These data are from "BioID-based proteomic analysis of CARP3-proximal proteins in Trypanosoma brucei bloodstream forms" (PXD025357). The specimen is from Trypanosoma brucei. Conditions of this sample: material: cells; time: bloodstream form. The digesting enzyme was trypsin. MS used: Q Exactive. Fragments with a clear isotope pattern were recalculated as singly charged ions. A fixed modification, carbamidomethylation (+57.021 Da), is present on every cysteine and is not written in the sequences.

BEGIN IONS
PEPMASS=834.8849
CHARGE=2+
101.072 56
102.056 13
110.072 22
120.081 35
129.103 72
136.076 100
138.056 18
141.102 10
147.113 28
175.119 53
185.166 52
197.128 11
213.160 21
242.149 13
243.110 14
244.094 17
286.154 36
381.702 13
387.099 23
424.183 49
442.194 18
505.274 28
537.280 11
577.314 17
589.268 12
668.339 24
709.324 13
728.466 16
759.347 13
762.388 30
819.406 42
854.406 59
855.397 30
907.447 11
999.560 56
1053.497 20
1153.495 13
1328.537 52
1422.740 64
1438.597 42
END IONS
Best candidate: VLQCDAQGEYGGPFK
Estimated confidence: 99%
PTMs: only the fixed ones | Molecular formula: C73H109N19O24S | Precursor error: -3.7 ppm | Source protein: Rab geranylgeranyl transferase component A, putative (Tb09.160.4680, Q38ET8) | Measured neutral mass: 1667.755 Da | Order not shown by the fragments: V1-L2, C4-D5, A6-Q7, G8-E9, G11-F14
Annotated peaks:
101.072	immonium Q
102.056	immonium E
120.081	immonium F
129.103	y1-H2O
136.076	immonium Y
147.113	y1
185.166	a2
213.160	b2
505.274	y5
668.339	y6
854.406	y8
1053.497	y10
1328.537	y12
1438.597	y13-H2O